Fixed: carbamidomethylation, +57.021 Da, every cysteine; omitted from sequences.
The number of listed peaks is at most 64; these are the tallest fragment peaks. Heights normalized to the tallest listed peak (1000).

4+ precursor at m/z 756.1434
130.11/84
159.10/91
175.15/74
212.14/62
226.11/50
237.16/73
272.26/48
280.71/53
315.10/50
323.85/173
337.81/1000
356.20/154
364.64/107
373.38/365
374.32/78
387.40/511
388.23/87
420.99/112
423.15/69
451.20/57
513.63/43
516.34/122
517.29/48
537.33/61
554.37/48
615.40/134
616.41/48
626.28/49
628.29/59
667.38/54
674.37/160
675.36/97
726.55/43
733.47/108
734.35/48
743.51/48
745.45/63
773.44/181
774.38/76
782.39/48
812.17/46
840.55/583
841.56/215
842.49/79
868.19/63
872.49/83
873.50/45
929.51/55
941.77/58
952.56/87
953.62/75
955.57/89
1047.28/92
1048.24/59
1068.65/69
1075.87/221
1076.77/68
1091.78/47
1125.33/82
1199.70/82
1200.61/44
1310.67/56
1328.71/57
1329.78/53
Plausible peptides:
#1 HVHWNVVGPNFIGVHEMIDPQVELVR - very high
Mass error: +0.1 ppm
Explained intensity: 71%
Backbone bonds with an ion: 19 of 25
Source protein: DNA protection during starvation protein (dps, A0R692)
Location: 37-62
Species: Mycolicibacterium smegmatis
Interpreted peaks:
130.11/84 ?
159.10/91 imm. W
175.15/74 y1
212.14/62 ?
226.11/50 ?
237.16/73 b2
272.26/48 ?
280.71/53 b4²⁺
315.10/50 ?
323.85/173 ?
337.81/1000 b5²⁺
356.20/154 b3-H2O
364.64/107 ?
373.38/365 ?
374.32/78 ?
387.40/511 y3
388.23/87 y3 13C
420.99/112 y7²⁺
423.15/69 ?
451.20/57 ?
513.63/43 ?
516.34/122 y4
517.29/48 y4 13C
537.33/61 ?
554.37/48 ?
615.40/134 y5
616.41/48 y5 13C
626.28/49 ?
628.29/59 ?
667.38/54 ?
674.37/160 b5
675.36/97 ?
726.55/43 y6-NH3
733.47/108 y12²⁺
734.35/48 ?
743.51/48 y6
745.45/63 a6
773.44/181 b6
774.38/76 b6 13C
782.39/48 ?
812.17/46 ?
840.55/583 y7
841.56/215 y7 13C
842.49/79 ?
868.19/63 y15²⁺
872.49/83 b7
873.50/45 b7 13C
929.51/55 b8
941.77/58 y16²⁺
952.56/87 ?
953.62/75 ?
955.57/89 y8
1047.28/92 y18²⁺
1048.24/59 ?
1068.65/69 y9
1075.87/221 y19²⁺
1076.77/68 ?
1091.78/47 b19²⁺
1125.33/82 y20²⁺
1199.70/82 y10
1200.61/44 y10 13C
1310.67/56 y11-H2O
1328.71/57 y11
1329.78/53 y11 13C

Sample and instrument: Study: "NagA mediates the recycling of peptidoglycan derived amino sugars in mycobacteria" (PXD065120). The sample originates from Mycolicibacterium smegmatis. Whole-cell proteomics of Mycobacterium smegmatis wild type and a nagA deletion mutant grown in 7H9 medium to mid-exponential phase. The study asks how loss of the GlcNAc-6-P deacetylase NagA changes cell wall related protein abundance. Digestion: trypsin. Acquisition instrument: Orbitrap Fusion. MS2 resolution: low (0.5 m/z tolerance).